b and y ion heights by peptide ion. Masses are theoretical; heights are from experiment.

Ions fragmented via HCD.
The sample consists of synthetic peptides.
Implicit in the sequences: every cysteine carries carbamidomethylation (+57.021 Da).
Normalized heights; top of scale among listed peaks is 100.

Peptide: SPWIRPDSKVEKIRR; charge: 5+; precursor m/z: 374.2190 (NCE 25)
175.12 / 5 y1
185.09 / 8 b2
267.51 / 4 y6(3+)
286.70 / 6 y4(2+)
310.21 / 2 y7(3+)
320.68 / 2 b5(2+)
339.22 / 100 y8(3+)
351.22 / 14 y5(2+)
371.17 / 2 b3
400.76 / 40 y6(2+)
409.91 / 5 y10(3+)
426.72 / 10 b7(2+)
461.94 / 8 y11(3+)
464.81 / 3 y7(2+)
499.64 / 47 y12(3+)
508.32 / 5 y8(2+)
561.67 / 34 y13(3+)
565.84 / 2 y9(2+)
614.36 / 2 y10(2+)
640.36 / 1 b5

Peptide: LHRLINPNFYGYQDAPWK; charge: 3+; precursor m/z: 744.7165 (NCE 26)
147.11 / 4 y1
251.14 / 8 y4(2+)
251.15 / 8 b2
333.19 / 5 y2
372.69 / 1 y6(2+)
374.23 / 20 b6(2+)
407.25 / 4 b3
422.76 / 16 b7(2+)
430.24 / 38 y3
454.22 / 2 y7(2+)
479.78 / 69 b8(2+)
501.28 / 20 y4
520.34 / 2 b4
553.32 / 89 b9(2+)
564.26 / 11 y9(2+)
616.31 / 13 y5
633.42 / 22 b5
634.85 / 24 b10(2+)
637.80 / 4 y10(2+)
663.36 / 17 b11(2+)
743.34 / 28 y12(2+)
744.89 / 61 b12(2+)
747.46 / 62 b6
800.36 / 4 y13(2+)
808.92 / 2 b13(2+)
866.43 / 5 b14(2+)
901.95 / 13 b15(2+)
907.43 / 18 y7
958.56 / 19 b8
964.45 / 100 y8
991.50 / 9 y16(2+)
1105.63 / 15 b9
1127.52 / 53 y9
1268.69 / 2 b10
1274.58 / 20 y10
1325.71 / 1 b11
1388.63 / 4 y11
1485.68 / 2 y12

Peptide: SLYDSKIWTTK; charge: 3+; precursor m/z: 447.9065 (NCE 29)
147.11 / 12 y1
175.11 / 1 y3(2+)
201.12 / 22 b2
248.16 / 10 y2
324.69 / 1 y5(2+)
349.21 / 11 y3
364.19 / 1 b3
388.74 / 3 y6(2+)
432.25 / 36 y7(2+)
479.21 / 1 b4
489.77 / 33 y8(2+)
535.29 / 20 y4
547.78 / 1 b9(2+)
571.30 / 100 y9(2+)
627.84 / 5 y10(2+)
648.37 / 25 y5
776.47 / 5 y6
807.42 / 1 b7
863.50 / 18 y7
978.53 / 11 y8
1141.59 / 1 y9

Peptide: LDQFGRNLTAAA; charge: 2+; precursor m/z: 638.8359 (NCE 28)
161.09 / 100 y2
229.12 / 30 b2
232.13 / 33 y3
333.18 / 15 y4
357.18 / 41 b3
416.21 / 6 b7(2+)
472.75 / 27 b8(2+)
504.25 / 10 b4
523.27 / 54 b9(2+)
524.78 / 8 y10(2+)
558.79 / 67 b10(2+)
594.31 / 35 b11(2+)
716.40 / 7 y7
717.37 / 11 b6
773.43 / 42 y8
831.41 / 22 b7
920.49 / 45 y9
944.49 / 39 b8
1045.54 / 53 b9
1048.55 / 12 y10
1116.58 / 70 b10
1163.58 / 8 y11
1187.62 / 4 b11

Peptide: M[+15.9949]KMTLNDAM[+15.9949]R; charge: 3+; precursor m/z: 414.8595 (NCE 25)
175.12 / 14 y1
197.10 / 2 y3(2+)
254.61 / 9 y4(2+)
254.62 / 9 b4(2+)
276.14 / 2 b2
311.16 / 7 b5(2+)
311.63 / 10 y5(2+)
322.15 / 27 y2
368.18 / 7 y6(2+)
368.18 / 7 b6(2+)
393.19 / 57 y3
407.18 / 2 b3
425.69 / 12 b7(2+)
508.22 / 100 y4
508.23 / 100 b4
621.31 / 15 b5
622.26 / 99 y5
735.35 / 7 y6
735.35 / 7 b6

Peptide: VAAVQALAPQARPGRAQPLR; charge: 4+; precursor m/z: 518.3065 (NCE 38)
171.11 / 94 b2
175.12 / 36 y1
242.15 / 70 b3
288.20 / 2 y2
341.22 / 7 b4
385.26 / 4 y3
447.77 / 9 y8(2+)
449.60 / 50 y12(3+)
469.28 / 2 b5
473.28 / 37 y13(3+)
510.97 / 45 y14(3+)
513.31 / 2 y4
534.65 / 100 y15(3+)
540.31 / 2 b6
561.34 / 2 y10(2+)
577.34 / 82 y16(3+)
584.35 / 5 y5
610.36 / 23 y17(3+)
625.37 / 2 y11(2+)
634.04 / 20 y18(3+)
657.72 / 9 y19(3+)
665.88 / 31 b14(2+)
673.89 / 35 y12(2+)
709.41 / 22 y13(2+)
765.95 / 19 y14(2+)
779.45 / 3 b16(2+)
801.47 / 20 y15(2+)
865.50 / 9 y16(2+)

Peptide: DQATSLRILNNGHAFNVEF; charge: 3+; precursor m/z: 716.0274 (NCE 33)
166.09 / 100 y1
244.09 / 44 b2
295.13 / 4 y2
315.13 / 8 b3
416.18 / 2 b4
710.87 / 25 b13(2+)
746.39 / 27 b14(2+)
772.39 / 3 b7
819.92 / 12 b15(2+)
876.94 / 42 b16(2+)
885.48 / 3 b8
916.48 / 2 y16(2+)
926.48 / 17 b17(2+)
951.99 / 3 y17(2+)
991.00 / 8 b18(2+)
998.56 / 4 b9
1112.61 / 2 b10
1226.65 / 2 b11
1283.67 / 5 b12
1420.73 / 1 b13

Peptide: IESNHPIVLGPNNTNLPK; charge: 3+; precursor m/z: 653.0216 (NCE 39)
147.11 / 29 y1
243.13 / 23 b2
244.17 / 100 y2
339.66 / 3 b6(2+)
357.25 / 14 y3
396.21 / 5 b7(2+)
449.24 / 10 y8(2+)
471.29 / 8 y4
572.34 / 9 y5
581.27 / 45 b5
678.32 / 24 b6
686.38 / 11 y6
791.40 / 34 b7
800.43 / 15 y7
890.47 / 30 b8
897.48 / 9 y8
954.50 / 19 y9
1003.56 / 4 b9
1060.58 / 4 b10
1067.58 / 5 y10

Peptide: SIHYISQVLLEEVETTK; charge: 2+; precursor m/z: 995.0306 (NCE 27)
147.11 / 6 y1
248.16 / 6 y2
338.18 / 100 b3
349.21 / 14 y3
478.25 / 20 y4
501.25 / 82 b4
577.32 / 15 y5
614.33 / 53 b5
701.36 / 11 b6
706.36 / 16 y6
706.87 / 4 b12(2+)
829.42 / 10 b7
835.40 / 19 y7
894.97 / 96 y15(2+)
928.49 / 27 b8
948.49 / 23 y8
1041.57 / 16 b9
1061.57 / 38 y9
1154.66 / 9 b10
1160.64 / 19 y10
1283.70 / 7 b11
1288.70 / 14 y11
1375.73 / 75 y12
1412.74 / 8 b12
1488.82 / 48 y13
1511.81 / 4 b13
1651.88 / 41 y14

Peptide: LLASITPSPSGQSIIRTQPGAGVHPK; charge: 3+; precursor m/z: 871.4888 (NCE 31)
147.11 / 2 y1
227.18 / 28 b2
244.17 / 14 y2
298.21 / 10 b3
381.22 / 8 y3
385.24 / 14 b4
498.33 / 2 b5
537.31 / 2 y5
599.38 / 4 b6
630.86 / 2 y12(2+)
762.43 / 8 y8
794.95 / 2 y15(2+)
823.46 / 2 y16(2+)
915.50 / 20 y18(2+)
959.02 / 9 y19(2+)
991.53 / 1 y10
1007.55 / 100 y20(2+)
1058.07 / 48 y21(2+)
1114.61 / 8 y22(2+)
1158.13 / 8 y23(2+)
1185.15 / 2 b24(2+)
1193.65 / 8 y24(2+)